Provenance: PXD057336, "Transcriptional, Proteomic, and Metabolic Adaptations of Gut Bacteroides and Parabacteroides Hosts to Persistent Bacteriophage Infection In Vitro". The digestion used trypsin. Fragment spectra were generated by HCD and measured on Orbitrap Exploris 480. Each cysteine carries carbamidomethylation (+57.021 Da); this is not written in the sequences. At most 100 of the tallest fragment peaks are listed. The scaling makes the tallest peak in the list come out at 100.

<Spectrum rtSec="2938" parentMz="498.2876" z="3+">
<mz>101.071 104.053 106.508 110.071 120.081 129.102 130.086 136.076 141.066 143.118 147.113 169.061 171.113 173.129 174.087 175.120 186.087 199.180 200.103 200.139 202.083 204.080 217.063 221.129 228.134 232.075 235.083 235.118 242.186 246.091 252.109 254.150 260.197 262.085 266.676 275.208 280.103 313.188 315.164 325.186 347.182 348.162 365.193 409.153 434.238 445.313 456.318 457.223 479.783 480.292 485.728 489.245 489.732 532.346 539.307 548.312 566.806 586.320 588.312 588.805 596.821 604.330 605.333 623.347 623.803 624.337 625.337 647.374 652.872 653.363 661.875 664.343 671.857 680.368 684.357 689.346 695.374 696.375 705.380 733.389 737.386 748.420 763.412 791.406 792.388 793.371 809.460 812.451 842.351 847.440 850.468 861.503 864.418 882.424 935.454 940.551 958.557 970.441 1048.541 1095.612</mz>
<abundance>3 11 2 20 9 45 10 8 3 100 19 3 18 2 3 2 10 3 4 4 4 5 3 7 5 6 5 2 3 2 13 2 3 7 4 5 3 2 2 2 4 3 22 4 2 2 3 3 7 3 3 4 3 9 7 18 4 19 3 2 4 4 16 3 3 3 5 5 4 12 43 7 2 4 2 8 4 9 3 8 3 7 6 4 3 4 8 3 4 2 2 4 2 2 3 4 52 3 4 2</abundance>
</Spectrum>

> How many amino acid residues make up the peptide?
The peptide has 14 residues.

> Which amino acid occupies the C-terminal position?
Lysine (K)

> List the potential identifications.
GLLNHPLTDSGLKK - secure

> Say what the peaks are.
immonium H = 110.071 | y_1-H2O = 129.102 | y_1-NH3 = 130.086 | a_2 = 143.118 | y_1 = 147.113 | b_2 = 171.113 | int LN-CO = 200.139 | int LN = 228.134 | int HP = 235.118 | int LK = 242.186 | int NH = 252.109 | y_5²⁺ = 266.676 | y_2 = 275.208 | int LNH = 365.193 | y_4 = 445.313 | y_9²⁺ = 479.783 | y_5 = 532.346 | y_10-H2O²⁺ = 539.307 | y_10²⁺ = 548.312 | y_11-NH3²⁺ = 596.821 | y_11²⁺ = 605.333 | y_6 = 647.374 | y_12-H2O²⁺ = 652.872 | y_12-NH3²⁺ = 653.363 | y_12²⁺ = 661.875 | y_7 = 748.420 | y_8 = 861.503 | y_9-H2O = 940.551 | y_9 = 958.557 | b_10 = 1048.541 | y_10 = 1095.612

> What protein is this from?
Probable transaldolase (tal, Q8A767, Bacteroides thetaiotaomicron), residues 195 to 208; the same sequence is also encoded elsewhere (other genes: 3).

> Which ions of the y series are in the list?
y1, y2, y4, y5, y6, y7, y8, y9, y10, y11 and y12.

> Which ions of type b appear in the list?
b2 and b10.